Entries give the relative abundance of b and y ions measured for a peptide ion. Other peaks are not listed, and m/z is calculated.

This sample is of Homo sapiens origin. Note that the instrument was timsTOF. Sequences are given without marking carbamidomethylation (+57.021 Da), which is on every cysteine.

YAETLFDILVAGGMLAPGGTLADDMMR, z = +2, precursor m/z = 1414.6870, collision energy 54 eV
840.377;50 [b7]
1066.546;100 [b9]
1163.518;28 [y11]
1165.614;64 [b10]
1234.555;27 [y12]
1236.651;31 [b11]
1347.640;44 [y13]
1663.760;32 [y17]
1665.856;45 [b16]

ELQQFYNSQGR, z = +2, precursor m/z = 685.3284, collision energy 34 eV
232.140;13 [y2]
360.199;10 [y3]
371.193;19 [b3]
447.231;27 [y4]
499.251;20 [b4]
561.274;22 [y5]
646.320;20 [b5]
724.337;100 [y6]
809.383;10 [b6]
871.406;71 [y7]
923.426;9 [b7]
999.464;27 [y8]
1127.523;12 [y9]
1138.516;4 [b9]

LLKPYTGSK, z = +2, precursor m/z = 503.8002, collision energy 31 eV
227.175;7 [b2]
234.145;15 [y2]
291.166;12 [y3]
355.270;9 [b3]
392.214;29 [y4]
452.323;8 [b4]
555.277;14 [y5]
615.386;11 [b5]
652.330;100 [y6]
716.434;11 [b6]
773.456;5 [b7]
780.425;39 [y7]
860.488;8 [b8]
893.509;5 [y8]

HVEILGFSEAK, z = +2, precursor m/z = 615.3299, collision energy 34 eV
434.225;86 [y4]
479.261;41 [b4]
592.345;59 [b5]
638.314;50 [y6]
649.367;60 [b6]
751.398;100 [y7]
796.435;41 [b7]
864.483;76 [y8]
993.525;54 [y9]
1083.547;70 [b10]
1092.594;37 [y10]

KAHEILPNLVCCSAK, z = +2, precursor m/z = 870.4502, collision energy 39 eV
305.182;32 [y3]
466.241;100 [b4]
579.325;56 [b5]
625.243;19 [y5]
692.409;47 [b6]
724.312;17 [y6]
1016.589;25 [b9]
1048.491;53 [y9]
1115.657;42 [b10]
1161.575;21 [y10]
1274.660;24 [y11]
1403.702;15 [y12]

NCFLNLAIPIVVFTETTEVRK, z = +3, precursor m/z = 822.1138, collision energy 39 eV
275.081;76 [b2]
402.282;14 [y3]
422.149;82 [b3]
531.325;32 [y4]
535.233;100 [b4]
555.793;25 [y9++]
605.327;23 [y10++]
649.276;26 [b5]
654.862;27 [y11++]
733.420;41 [y6]
759.930;24 [y13++]
762.360;19 [b6]
816.472;37 [y14++]
833.397;13 [b7]
851.991;18 [y15++]
862.463;15 [y7]
908.533;29 [y16++]
946.482;16 [b8]
963.511;10 [y8]
965.554;35 [y17++]
1022.096;32 [y18++]
1043.534;20 [b9]
1095.630;26 [y19++]
1110.579;11 [y9]
1156.618;11 [b10]
1209.647;20 [y10]
1308.716;20 [y11]
1518.853;30 [y13]

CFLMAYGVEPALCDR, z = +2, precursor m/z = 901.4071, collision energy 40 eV
308.106;58 [b2]
421.190;54 [b3]
552.231;35 [b4]
623.268;100 [b5]
731.350;63 [y6]
786.331;44 [b6]
860.393;62 [y7]
942.421;20 [b8]
1016.483;53 [y9]
1071.464;37 [b9]
1179.546;25 [y10]
1250.583;34 [y11]